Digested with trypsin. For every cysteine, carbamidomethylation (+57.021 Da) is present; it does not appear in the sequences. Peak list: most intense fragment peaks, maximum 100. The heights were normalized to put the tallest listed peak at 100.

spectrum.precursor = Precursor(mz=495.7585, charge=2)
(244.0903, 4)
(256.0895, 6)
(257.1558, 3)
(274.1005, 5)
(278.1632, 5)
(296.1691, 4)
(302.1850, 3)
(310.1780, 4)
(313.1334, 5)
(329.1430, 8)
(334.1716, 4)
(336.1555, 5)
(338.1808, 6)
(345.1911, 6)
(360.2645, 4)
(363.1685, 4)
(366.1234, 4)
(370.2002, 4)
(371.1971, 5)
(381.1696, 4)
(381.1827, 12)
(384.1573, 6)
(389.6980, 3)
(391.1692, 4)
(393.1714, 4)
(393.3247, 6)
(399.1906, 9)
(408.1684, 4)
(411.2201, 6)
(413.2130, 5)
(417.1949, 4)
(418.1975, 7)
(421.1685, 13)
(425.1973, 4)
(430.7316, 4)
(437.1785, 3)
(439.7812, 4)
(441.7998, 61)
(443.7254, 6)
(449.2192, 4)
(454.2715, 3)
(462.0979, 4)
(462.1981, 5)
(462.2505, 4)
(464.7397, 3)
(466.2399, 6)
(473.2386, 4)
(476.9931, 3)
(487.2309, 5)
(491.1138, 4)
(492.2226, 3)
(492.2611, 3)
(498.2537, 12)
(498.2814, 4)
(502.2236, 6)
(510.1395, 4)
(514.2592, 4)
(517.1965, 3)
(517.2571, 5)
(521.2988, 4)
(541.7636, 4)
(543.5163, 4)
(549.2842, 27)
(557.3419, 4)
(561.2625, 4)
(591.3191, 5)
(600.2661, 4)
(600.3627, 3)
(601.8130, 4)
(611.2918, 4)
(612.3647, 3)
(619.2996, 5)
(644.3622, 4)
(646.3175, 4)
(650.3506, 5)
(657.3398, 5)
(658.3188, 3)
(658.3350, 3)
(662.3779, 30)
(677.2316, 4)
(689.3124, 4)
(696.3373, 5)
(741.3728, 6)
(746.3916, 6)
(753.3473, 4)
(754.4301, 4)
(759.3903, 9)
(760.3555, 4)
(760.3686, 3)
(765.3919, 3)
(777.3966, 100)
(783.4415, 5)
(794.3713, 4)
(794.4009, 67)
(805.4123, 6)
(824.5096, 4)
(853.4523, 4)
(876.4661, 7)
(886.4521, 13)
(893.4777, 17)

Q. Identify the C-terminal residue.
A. That is lysine (K).

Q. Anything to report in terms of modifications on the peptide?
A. None to report.

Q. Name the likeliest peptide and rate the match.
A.
* NVDLSTVDK - 0.99

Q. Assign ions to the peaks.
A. 329.14 -> b3+, 417.19 -> internal DLST, 425.20 -> b4-NH3+, 462.25 -> y4+, 549.28 -> y5+, 644.36 -> y6-H2O+, 662.38 -> y6+, 759.39 -> y7-H2O+, 760.37 -> y7-NH3+, 777.40 -> y7+, 876.47 -> y8+

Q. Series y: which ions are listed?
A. y4, y5, y6, y7 and y8.

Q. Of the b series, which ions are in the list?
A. b3.

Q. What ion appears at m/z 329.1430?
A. The annotation at m/z 329.1430 is b3+, which stands for the first 3 residues (NVD), charge 1+.

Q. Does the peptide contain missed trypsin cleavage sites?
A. No site was missed.